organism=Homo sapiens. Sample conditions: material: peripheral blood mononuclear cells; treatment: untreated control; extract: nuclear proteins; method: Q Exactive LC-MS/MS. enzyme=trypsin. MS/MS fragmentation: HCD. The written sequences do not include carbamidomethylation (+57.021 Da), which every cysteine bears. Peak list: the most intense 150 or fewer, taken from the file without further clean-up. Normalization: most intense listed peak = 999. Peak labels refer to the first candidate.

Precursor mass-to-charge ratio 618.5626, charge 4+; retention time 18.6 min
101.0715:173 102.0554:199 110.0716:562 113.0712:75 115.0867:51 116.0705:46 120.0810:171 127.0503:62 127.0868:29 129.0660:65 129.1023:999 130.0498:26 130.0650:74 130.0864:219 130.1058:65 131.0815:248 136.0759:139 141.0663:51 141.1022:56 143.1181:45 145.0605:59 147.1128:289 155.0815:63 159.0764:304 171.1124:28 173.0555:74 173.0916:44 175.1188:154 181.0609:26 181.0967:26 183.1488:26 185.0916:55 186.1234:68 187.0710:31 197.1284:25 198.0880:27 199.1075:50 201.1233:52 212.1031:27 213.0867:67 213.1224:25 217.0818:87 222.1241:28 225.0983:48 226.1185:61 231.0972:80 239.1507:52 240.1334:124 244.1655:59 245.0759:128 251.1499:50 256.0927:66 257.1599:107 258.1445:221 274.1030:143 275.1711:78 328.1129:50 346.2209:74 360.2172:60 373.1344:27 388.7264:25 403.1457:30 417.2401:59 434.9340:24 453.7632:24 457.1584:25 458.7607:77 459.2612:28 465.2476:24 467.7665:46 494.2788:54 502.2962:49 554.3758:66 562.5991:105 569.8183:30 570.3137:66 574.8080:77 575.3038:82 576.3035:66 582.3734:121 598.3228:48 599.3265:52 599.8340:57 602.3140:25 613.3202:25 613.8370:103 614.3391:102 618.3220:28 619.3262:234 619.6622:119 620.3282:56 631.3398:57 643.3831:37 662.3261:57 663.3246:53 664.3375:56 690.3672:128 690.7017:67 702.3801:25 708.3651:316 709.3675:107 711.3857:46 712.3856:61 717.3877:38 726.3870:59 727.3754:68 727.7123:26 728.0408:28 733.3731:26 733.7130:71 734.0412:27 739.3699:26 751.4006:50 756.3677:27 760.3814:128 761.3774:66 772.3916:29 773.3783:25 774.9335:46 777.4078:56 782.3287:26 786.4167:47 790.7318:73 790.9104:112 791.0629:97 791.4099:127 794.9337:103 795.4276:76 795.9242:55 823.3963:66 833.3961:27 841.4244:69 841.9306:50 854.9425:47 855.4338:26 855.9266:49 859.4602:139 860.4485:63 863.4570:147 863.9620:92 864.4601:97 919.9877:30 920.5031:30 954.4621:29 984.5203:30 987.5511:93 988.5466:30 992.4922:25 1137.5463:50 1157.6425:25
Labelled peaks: y1-H2O at 129.1023, Imm-H at 110.0716, b2 at 159.0764, y1 at 147.1128, a2 at 131.0815, y2-NH3 at 258.1445, y1-NH3 at 130.0864, Imm-E at 102.0554, Imm-Q at 101.0715, y15++ at 863.4570, b3 at 274.1030, y7 at 859.4602, y18+++ at 690.3672, y6 at 760.3814, y2-H2O at 257.1599, y14++ at 794.9337, y21+++ isotope at 791.0629, y15++ 2nd isotope at 864.4601, y8 at 987.5511, y15++ isotope at 863.9620, y2 at 275.1711, y21+++ at 790.7318, y18+++ isotope at 690.7017, b3-H2O at 256.0927, y5 at 631.3398, y8++ at 494.2788, b2-H2O at 141.0663, y4 at 502.2962, y14-NH3++ at 786.4167, y15-NH3++ at 854.9425, y11++ at 643.3831, b4 at 403.1457, y17++ at 984.5203, y16++ at 919.9877, y8 isotope at 988.5466, internal EEN at 373.1344, y19+++ at 733.3731, y10 at 1157.6425, y5-H2O at 613.3202
Interpretation: TGDETELHSSEKGLKVEENIQK, 99%
Monoisotopic mass: 2470.2187 Da
Observed mass: 2470.221 Da
Order not shown by the fragments: S9-E11, G13-L14, N19-I20